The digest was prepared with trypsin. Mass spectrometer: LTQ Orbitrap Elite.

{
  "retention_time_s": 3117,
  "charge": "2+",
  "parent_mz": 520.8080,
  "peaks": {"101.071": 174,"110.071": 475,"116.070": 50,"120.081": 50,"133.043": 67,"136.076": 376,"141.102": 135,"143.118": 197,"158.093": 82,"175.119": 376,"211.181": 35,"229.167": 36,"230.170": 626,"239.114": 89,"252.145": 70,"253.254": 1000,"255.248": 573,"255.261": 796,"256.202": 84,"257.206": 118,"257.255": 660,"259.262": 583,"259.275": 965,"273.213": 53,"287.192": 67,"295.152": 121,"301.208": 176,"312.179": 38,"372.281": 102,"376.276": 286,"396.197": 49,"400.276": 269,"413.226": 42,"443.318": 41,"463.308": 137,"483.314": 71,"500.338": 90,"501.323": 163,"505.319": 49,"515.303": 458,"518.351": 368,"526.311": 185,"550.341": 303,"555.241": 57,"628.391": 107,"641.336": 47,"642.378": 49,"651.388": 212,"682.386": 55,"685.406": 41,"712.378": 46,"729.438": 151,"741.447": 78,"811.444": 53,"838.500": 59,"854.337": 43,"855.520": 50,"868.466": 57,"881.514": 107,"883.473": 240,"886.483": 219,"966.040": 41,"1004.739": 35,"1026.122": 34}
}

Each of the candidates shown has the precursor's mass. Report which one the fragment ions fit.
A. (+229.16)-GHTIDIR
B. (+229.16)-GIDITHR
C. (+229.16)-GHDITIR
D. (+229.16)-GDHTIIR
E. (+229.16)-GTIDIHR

B, sequence (+229.16)-GIDITHR. Match counts for b and y ions: 2 for A, 10 for B, 2 for C, 2 for D and 5 for E.

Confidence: confident, 99%
Assignments:
- immonium H, 110.071
- y1-17, 158.093
- y1, 175.119
- tag ion, 230.170
- b1, 287.192
- y2-17, 295.152
- y2, 312.179
- a2, 372.281
- y3-17, 396.197
- b2, 400.276
- y3, 413.226
- b3, 515.303
- y4, 526.311
- b4, 628.391
- y5, 641.336
- b5, 729.438